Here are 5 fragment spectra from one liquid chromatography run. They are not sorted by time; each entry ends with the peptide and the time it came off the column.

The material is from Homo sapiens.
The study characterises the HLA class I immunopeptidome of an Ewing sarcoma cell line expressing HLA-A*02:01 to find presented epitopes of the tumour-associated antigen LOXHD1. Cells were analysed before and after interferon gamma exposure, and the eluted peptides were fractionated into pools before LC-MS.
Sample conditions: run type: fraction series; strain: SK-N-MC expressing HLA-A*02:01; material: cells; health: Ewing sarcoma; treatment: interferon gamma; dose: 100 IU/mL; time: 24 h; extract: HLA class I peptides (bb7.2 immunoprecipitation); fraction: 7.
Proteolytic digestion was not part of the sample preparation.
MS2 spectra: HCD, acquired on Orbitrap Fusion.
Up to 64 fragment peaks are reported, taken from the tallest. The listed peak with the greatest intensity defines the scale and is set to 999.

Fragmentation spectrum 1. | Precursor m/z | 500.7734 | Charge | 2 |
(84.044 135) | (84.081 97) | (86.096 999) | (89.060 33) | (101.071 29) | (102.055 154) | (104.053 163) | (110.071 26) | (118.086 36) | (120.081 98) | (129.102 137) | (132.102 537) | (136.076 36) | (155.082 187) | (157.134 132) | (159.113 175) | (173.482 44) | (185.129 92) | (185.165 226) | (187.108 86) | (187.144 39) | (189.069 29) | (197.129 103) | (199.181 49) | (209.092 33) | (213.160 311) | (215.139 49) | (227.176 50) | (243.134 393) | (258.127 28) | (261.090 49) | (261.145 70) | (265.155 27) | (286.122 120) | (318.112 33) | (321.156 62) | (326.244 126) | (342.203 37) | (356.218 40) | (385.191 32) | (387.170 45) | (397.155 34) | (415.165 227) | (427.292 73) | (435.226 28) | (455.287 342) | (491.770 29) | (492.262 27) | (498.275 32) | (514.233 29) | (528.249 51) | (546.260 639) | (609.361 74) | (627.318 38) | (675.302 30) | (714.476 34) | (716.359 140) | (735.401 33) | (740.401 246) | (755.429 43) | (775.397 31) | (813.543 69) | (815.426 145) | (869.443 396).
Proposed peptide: VLLEPGMEL
Posterior probability: 99%
What each peak is:
(84.044 135) [immonium E-H2O] | (84.081 97) [?] | (86.096 999) [immonium L/I] | (89.060 33) [?] | (101.071 29) [?] | (102.055 154) [immonium E] | (104.053 163) [immonium M] | (110.071 26) [?] | (118.086 36) [?] | (120.081 98) [?] | (129.102 137) [?] | (132.102 537) [y1] | (136.076 36) [?] | (155.082 187) [int PG] | (157.134 132) [?] | (159.113 175) [?] | (173.482 44) [?] | (185.129 92) [?] | (185.165 226) [a2] | (187.108 86) [?] | (187.144 39) [?] | (189.069 29) [int GM] | (197.129 103) [?] | (199.181 49) [int LL-CO] | (209.092 33) [?] | (213.160 311) [b2] | (215.139 49) [?] | (227.176 50) [int LL] | (243.134 393) [y2-H2O] | (258.127 28) [?] | (261.090 49) [int ME] | (261.145 70) [y2] | (265.155 27) [?] | (286.122 120) [int PGM] | (318.112 33) [int GME] | (321.156 62) [?] | (326.244 126) [b3] | (342.203 37) [?] | (356.218 40) [int LLE] | (385.191 32) [?] | (387.170 45) [?] | (397.155 34) [?] | (415.165 227) [int EPGM] | (427.292 73) [a4] | (435.226 28) [?] | (455.287 342) [b4] | (491.770 29) [parent-H2O^2+] | (492.262 27) [parent-NH3^2+] | (498.275 32) [?] | (514.233 29) [?] | (528.249 51) [y5-H2O] | (546.260 639) [y5] | (609.361 74) [b6] | (627.318 38) [?] | (675.302 30) [y6] | (714.476 34) [?] | (716.359 140) [?] | (735.401 33) [?] | (740.401 246) [b7] | (755.429 43) [?] | (775.397 31) [?] | (813.543 69) [?] | (815.426 145) [?] | (869.443 396) [b8].
Eluted at 91.8 min

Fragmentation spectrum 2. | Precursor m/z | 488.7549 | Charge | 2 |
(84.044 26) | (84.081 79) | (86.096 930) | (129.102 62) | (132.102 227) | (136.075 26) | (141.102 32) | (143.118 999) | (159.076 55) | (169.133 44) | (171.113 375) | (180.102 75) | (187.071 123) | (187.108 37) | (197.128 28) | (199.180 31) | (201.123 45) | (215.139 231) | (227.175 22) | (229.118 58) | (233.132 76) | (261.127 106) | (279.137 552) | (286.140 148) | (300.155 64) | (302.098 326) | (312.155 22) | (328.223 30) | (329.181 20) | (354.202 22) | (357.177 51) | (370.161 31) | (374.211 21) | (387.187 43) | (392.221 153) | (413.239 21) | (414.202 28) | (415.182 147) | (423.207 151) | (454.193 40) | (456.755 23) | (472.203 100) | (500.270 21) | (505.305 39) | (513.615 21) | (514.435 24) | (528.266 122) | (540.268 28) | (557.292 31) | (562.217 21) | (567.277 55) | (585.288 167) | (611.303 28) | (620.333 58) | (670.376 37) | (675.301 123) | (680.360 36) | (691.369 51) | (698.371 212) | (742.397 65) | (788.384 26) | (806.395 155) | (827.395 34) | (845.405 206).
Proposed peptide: GLDADLIM(+15.99)L
Posterior probability: 99%
What each peak is:
(84.044 26) [?] | (84.081 79) [?] | (86.096 930) [immonium L/I] | (129.102 62) [?] | (132.102 227) [y1] | (136.075 26) [?] | (141.102 32) [?] | (143.118 999) [a2] | (159.076 55) [int DA-CO] | (169.133 44) [?] | (171.113 375) [b2] | (180.102 75) [?] | (187.071 123) [int DA] | (187.108 37) [?] | (197.128 28) [?] | (199.180 31) [int LI-CO] | (201.123 45) [int LD-CO] | (215.139 231) [y2-CH4SO] | (227.175 22) [int LI] | (229.118 58) [int LD] | (233.132 76) [?] | (261.127 106) [y2-H2O] | (279.137 552) [y2] | (286.140 148) [b3] | (300.155 64) [int LDA] | (302.098 326) [int DAD] | (312.155 22) [?] | (328.223 30) [y3-CH4SO] | (329.181 20) [a4] | (354.202 22) [?] | (357.177 51) [b4] | (370.161 31) [?] | (374.211 21) [y3-H2O] | (387.187 43) [?] | (392.221 153) [y3] | (413.239 21) [int ADLI] | (414.202 28) [?] | (415.182 147) [int LDAD] | (423.207 151) [?] | (454.193 40) [b5-H2O] | (456.755 23) [parent-CH4SO^2+] | (472.203 100) [b5] | (500.270 21) [?] | (505.305 39) [y4] | (513.615 21) [?] | (514.435 24) [?] | (528.266 122) [?] | (540.268 28) [?] | (557.292 31) [a6] | (562.217 21) [?] | (567.277 55) [b6-H2O] | (585.288 167) [b6] | (611.303 28) [?] | (620.333 58) [y5] | (670.376 37) [a7] | (675.301 123) [?] | (680.360 36) [b7-H2O] | (691.369 51) [y6] | (698.371 212) [b7] | (742.397 65) [y7-CH4SO] | (788.384 26) [y7-H2O] | (806.395 155) [y7] | (827.395 34) [b8-H2O] | (845.405 206) [b8].
Eluted at 98.4 min

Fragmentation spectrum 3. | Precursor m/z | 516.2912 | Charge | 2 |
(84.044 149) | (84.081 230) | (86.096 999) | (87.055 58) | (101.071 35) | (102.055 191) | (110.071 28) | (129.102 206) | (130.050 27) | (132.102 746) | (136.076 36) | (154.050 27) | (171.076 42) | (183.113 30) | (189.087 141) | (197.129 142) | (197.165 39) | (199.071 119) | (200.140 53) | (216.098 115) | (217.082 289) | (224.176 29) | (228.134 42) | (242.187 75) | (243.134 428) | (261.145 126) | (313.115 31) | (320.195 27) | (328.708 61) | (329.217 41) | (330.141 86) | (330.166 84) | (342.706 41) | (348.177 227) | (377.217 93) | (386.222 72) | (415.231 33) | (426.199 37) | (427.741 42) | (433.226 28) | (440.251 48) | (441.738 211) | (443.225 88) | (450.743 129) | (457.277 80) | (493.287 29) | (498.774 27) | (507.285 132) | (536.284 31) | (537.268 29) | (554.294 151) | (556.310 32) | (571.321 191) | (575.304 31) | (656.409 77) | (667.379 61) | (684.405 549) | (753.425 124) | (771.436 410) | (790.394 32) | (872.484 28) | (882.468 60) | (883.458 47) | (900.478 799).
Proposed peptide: KLSQNISEL
Posterior probability: 99%
What each peak is:
(84.044 149) [immonium E-H2O] | (84.081 230) [immonium K-NH3] | (86.096 999) [immonium L/I] | (87.055 58) [immonium N] | (101.071 35) [immonium Q] | (102.055 191) [immonium E] | (110.071 28) [?] | (129.102 206) [?] | (130.050 27) [?] | (132.102 746) [y1] | (136.076 36) [?] | (154.050 27) [?] | (171.076 42) [?] | (183.113 30) [?] | (189.087 141) [int SE-CO] | (197.129 142) [?] | (197.165 39) [?] | (199.071 119) [int SE-H2O] | (200.140 53) [int NI-CO] | (216.098 115) [int SQ] | (217.082 289) [int SE] | (224.176 29) [b2-H2O] | (228.134 42) [int NI] | (242.187 75) [b2] | (243.134 428) [y2-H2O] | (261.145 126) [y2] | (313.115 31) [?] | (320.195 27) [?] | (328.708 61) [?] | (329.217 41) [b3] | (330.141 86) [int SQN] | (330.166 84) [y3-H2O] | (342.706 41) [b6^2+] | (348.177 227) [y3] | (377.217 93) [b7-H2O^2+] | (386.222 72) [b7^2+] | (415.231 33) [?] | (426.199 37) [?] | (427.741 42) [?] | (433.226 28) [?] | (440.251 48) [b4-NH3] | (441.738 211) [b8-H2O^2+] | (443.225 88) [int LSQN] | (450.743 129) [b8^2+] | (457.277 80) [b4] | (493.287 29) [?] | (498.774 27) [?] | (507.285 132) [parent-H2O^2+] | (536.284 31) [?] | (537.268 29) [?] | (554.294 151) [b5-NH3] | (556.310 32) [?] | (571.321 191) [b5] | (575.304 31) [y5] | (656.409 77) [a6] | (667.379 61) [b6-NH3] | (684.405 549) [b6] | (753.425 124) [b7-H2O] | (771.436 410) [b7] | (790.394 32) [y7] | (872.484 28) [a8] | (882.468 60) [b8-H2O] | (883.458 47) [b8-NH3] | (900.478 799) [b8].
Eluted at 47.6 min

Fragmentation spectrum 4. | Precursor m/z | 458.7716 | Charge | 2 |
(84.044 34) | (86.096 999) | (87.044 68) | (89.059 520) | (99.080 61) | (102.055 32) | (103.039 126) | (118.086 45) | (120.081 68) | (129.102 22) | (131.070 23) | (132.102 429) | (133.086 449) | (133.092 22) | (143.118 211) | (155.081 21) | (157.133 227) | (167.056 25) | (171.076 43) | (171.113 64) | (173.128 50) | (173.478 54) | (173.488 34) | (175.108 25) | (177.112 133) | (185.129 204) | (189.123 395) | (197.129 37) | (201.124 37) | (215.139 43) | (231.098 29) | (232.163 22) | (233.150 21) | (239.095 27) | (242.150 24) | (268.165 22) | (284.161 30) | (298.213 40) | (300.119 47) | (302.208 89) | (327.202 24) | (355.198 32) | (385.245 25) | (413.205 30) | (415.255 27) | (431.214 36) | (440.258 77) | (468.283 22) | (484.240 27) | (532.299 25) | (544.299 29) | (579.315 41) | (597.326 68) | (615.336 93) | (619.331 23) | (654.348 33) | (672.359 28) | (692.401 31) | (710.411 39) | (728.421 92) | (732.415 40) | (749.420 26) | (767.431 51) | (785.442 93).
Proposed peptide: ALLSTEIGL
Posterior probability: 99%
What each peak is:
(84.044 34) [immonium E-H2O] | (86.096 999) [immonium L/I] | (87.044 68) [?] | (89.059 520) [?] | (99.080 61) [?] | (102.055 32) [immonium E] | (103.039 126) [?] | (118.086 45) [?] | (120.081 68) [?] | (129.102 22) [?] | (131.070 23) [?] | (132.102 429) [y1] | (133.086 449) [?] | (133.092 22) [?] | (143.118 211) [?] | (155.081 21) [?] | (157.133 227) [a2] | (167.056 25) [?] | (171.076 43) [?] | (171.113 64) [y2-H2O] | (173.128 50) [int LS-CO] | (173.478 54) [?] | (173.488 34) [?] | (175.108 25) [?] | (177.112 133) [?] | (185.129 204) [b2] | (189.123 395) [y2] | (197.129 37) [?] | (201.124 37) [int LS] | (215.139 43) [?] | (231.098 29) [int TE] | (232.163 22) [?] | (233.150 21) [?] | (239.095 27) [?] | (242.150 24) [?] | (268.165 22) [?] | (284.161 30) [?] | (298.213 40) [b3] | (300.119 47) [?] | (302.208 89) [y3] | (327.202 24) [?] | (355.198 32) [?] | (385.245 25) [b4] | (413.205 30) [?] | (415.255 27) [int LLST] | (431.214 36) [int LSTE] | (440.258 77) [?] | (468.283 22) [b5-H2O] | (484.240 27) [?] | (532.299 25) [y5] | (544.299 29) [?] | (579.315 41) [?] | (597.326 68) [b6-H2O] | (615.336 93) [b6] | (619.331 23) [y6] | (654.348 33) [?] | (672.359 28) [?] | (692.401 31) [?] | (710.411 39) [b7-H2O] | (728.421 92) [b7] | (732.415 40) [y7] | (749.420 26) [?] | (767.431 51) [b8-H2O] | (785.442 93) [b8].
Eluted at 91.2 min

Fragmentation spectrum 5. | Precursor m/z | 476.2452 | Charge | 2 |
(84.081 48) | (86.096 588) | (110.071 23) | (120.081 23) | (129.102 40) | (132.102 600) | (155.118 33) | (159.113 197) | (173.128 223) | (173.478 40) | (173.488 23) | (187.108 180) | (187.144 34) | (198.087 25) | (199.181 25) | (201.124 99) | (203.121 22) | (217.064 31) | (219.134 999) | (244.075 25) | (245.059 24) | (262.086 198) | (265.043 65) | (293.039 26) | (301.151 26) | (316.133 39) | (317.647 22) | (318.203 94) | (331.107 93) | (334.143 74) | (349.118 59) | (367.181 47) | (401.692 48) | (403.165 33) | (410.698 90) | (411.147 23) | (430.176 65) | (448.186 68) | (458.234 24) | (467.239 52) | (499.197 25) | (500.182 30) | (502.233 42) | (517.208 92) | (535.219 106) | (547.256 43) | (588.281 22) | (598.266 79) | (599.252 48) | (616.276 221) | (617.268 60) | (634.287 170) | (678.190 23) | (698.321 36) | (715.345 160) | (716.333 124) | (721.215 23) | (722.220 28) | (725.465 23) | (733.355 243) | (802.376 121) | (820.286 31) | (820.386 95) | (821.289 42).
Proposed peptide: SVM(+15.99)NSVVSL
Posterior probability: 99%
What each peak is:
(84.081 48) [?] | (86.096 588) [immonium L/I] | (110.071 23) [?] | (120.081 23) [?] | (129.102 40) [?] | (132.102 600) [y1] | (155.118 33) [?] | (159.113 197) [a2] | (173.128 223) [?] | (173.478 40) [?] | (173.488 23) [?] | (187.108 180) [b2] | (187.144 34) [?] | (198.087 25) [?] | (199.181 25) [?] | (201.124 99) [y2-H2O] | (203.121 22) [?] | (217.064 31) [?] | (219.134 999) [y2] | (244.075 25) [?] | (245.059 24) [?] | (262.086 198) [int M(+15.99)N] | (265.043 65) [?] | (293.039 26) [?] | (301.151 26) [int NSV] | (316.133 39) [b3-H2O] | (317.647 22) [?] | (318.203 94) [y3] | (331.107 93) [int M(+15.99)NS-H2O] | (334.143 74) [b3] | (349.118 59) [int M(+15.99)NS] | (367.181 47) [?] | (401.692 48) [?] | (403.165 33) [?] | (410.698 90) [?] | (411.147 23) [?] | (430.176 65) [b4-H2O] | (448.186 68) [b4] | (458.234 24) [?] | (467.239 52) [parent-H2O^2+] | (499.197 25) [?] | (500.182 30) [?] | (502.233 42) [?] | (517.208 92) [b5-H2O] | (535.219 106) [b5] | (547.256 43) [?] | (588.281 22) [?] | (598.266 79) [?] | (599.252 48) [?] | (616.276 221) [b6-H2O] | (617.268 60) [?] | (634.287 170) [b6] | (678.190 23) [?] | (698.321 36) [?] | (715.345 160) [b7-H2O] | (716.333 124) [b7-NH3] | (721.215 23) [?] | (722.220 28) [?] | (725.465 23) [?] | (733.355 243) [b7] | (802.376 121) [b8-H2O] | (820.286 31) [?] | (820.386 95) [b8] | (821.289 42) [?].
Eluted at 62.7 min